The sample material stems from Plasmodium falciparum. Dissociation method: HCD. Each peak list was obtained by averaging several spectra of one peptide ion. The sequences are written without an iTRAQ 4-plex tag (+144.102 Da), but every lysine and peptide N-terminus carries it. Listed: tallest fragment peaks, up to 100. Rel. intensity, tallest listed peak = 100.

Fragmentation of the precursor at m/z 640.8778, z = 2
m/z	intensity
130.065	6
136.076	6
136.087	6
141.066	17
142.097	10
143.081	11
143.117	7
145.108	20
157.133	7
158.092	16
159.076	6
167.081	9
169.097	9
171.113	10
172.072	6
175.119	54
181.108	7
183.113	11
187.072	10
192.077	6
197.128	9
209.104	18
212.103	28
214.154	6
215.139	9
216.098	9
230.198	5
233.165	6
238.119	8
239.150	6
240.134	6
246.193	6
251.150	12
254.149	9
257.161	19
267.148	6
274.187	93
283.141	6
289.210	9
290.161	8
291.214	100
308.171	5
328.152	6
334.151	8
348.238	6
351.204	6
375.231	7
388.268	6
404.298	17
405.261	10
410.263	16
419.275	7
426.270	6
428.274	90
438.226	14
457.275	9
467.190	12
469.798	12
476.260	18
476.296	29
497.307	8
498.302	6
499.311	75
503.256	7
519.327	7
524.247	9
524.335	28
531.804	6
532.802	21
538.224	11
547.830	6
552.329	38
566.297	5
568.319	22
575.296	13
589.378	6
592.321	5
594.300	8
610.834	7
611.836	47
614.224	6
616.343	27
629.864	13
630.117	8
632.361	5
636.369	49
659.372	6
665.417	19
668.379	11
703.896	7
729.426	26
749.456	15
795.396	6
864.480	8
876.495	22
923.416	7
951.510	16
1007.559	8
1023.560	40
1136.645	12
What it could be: {"IFFLLNDVR": 0.99}
Modifications: only the fixed ones
Explained intensity: 29%
Cleavages seen: 7 of 8
What each peak is: 274.187 (y2), 175.119 (y1), 1023.560 (y8), 552.329 (b3), 524.335 (a3), 616.343 (y5), 729.426 (y6), 876.495 (y7), 145.108 (cleaved tag), 665.417 (b4), 257.161 (y2-NH3), 158.092 (y1-NH3), 405.261 (b2), 1007.559 (b7), 503.256 (y4), 230.198 (a1), 632.361 (precursor-NH3++)